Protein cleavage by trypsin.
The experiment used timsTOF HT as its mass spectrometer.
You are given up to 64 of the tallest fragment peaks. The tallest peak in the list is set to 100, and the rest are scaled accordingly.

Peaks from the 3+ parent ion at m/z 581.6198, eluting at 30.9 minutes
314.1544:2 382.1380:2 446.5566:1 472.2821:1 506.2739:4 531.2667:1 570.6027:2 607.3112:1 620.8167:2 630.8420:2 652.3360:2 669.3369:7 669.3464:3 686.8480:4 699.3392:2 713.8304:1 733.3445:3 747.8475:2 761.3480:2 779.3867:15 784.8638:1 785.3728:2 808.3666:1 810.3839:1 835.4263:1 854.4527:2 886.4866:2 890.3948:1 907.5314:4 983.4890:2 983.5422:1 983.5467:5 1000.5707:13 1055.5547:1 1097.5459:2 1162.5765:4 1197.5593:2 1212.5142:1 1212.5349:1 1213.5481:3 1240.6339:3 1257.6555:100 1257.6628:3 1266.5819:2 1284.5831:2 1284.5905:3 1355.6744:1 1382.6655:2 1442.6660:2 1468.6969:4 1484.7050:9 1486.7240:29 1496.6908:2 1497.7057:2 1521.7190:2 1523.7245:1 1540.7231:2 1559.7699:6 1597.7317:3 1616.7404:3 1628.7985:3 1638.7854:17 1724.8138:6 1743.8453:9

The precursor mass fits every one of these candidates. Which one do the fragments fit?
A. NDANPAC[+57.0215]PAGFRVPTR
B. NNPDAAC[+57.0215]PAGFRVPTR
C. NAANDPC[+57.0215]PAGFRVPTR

C, i.e. NAANDPC[+57.0215]PAGFRVPTR.

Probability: 99%
Peak annotations: y4 (472.2821), y11-NH3^2 (620.8167), y12^2 (686.8480), y14^2 (779.3867), b15^2 (784.8638), y8-NH3 (886.4866), y9-NH3 (983.5422), y9 (1000.5707), y11-NH3 (1240.6339), y11 (1257.6555), y13-H2O (1468.6969), y13 (1486.7240), y14-NH3 (1540.7231), y15 (1628.7985)